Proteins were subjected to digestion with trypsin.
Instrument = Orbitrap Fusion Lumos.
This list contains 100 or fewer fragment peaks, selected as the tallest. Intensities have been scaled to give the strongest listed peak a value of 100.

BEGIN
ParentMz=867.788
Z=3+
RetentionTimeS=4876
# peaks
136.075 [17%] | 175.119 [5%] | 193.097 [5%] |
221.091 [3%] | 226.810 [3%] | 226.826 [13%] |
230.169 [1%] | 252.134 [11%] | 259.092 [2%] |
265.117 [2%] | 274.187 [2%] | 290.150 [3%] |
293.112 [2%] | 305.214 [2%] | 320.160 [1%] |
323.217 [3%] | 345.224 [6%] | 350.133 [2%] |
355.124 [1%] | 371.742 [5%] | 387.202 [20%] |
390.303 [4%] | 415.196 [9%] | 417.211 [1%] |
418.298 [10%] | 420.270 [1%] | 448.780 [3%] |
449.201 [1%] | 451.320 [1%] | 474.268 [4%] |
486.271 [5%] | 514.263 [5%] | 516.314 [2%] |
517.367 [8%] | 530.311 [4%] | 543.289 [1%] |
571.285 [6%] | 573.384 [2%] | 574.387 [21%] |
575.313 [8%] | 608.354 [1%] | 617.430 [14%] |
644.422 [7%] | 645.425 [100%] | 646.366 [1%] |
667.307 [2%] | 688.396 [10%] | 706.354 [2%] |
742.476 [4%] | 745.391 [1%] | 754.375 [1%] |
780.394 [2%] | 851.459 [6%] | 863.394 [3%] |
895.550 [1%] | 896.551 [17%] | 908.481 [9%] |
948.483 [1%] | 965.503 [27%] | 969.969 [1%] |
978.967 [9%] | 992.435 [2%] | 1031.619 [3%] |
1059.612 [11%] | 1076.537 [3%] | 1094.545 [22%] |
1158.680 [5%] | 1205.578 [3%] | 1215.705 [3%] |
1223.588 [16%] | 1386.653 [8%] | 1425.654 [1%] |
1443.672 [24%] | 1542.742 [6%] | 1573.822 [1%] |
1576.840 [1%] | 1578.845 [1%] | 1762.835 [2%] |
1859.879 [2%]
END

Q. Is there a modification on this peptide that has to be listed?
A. Yes. The peptide carries the following: a TMTpro tag on the N-terminus.

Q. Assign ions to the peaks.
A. 175.119 (y1), 274.187 (y2), 345.224 (y3), 474.268 (y4), 575.313 (y5), 688.396 (y6), 851.459 (y7), 908.481 (y8), 965.503 (y9), 1094.545 (y10), 1223.588 (y11), 1386.653 (y12), 1443.672 (y13), 1542.742 (y14), 1762.835 (y16), 1859.879 (y17), 978.967 (y18++), 418.298 (b1), 517.367 (b2), 574.387 (b3), 645.425 (b4), 742.476 (b5), 896.551 (b7), 1059.612 (b8), 1158.680 (b9), 1215.705 (b10), 948.483 (y9-NH3), 1076.537 (y10-H2O), 1205.578 (y11-H2O), 1425.654 (y13-H2O), 969.969 (y18-H2O++), 390.303 (a1), 617.430 (a4), 1031.619 (a8), 193.097 (int GY-CO), 221.091 (int GY), 252.134 (int PPG), 259.092 (int EE), 265.117 (int YE-CO), 293.112 (int YE), 320.160 (int GYV), 350.133 (int GYE), 415.196 (int PPGY), 417.211 (int PGYV), 449.201 (int VGYE), 514.263 (int PPGYV), 571.285 (int PPGYVG), 136.075 (Y immonium), 305.214 (whole tag)

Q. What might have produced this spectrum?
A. {"[TMTpro]-LVGAPPGYVGYEEGGYLTEAVR": 0.99}

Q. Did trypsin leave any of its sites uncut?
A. It has none.

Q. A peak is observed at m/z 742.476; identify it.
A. For m/z 742.476, the assignment is b5: the first 5 residues (LVGAP), charge 1+.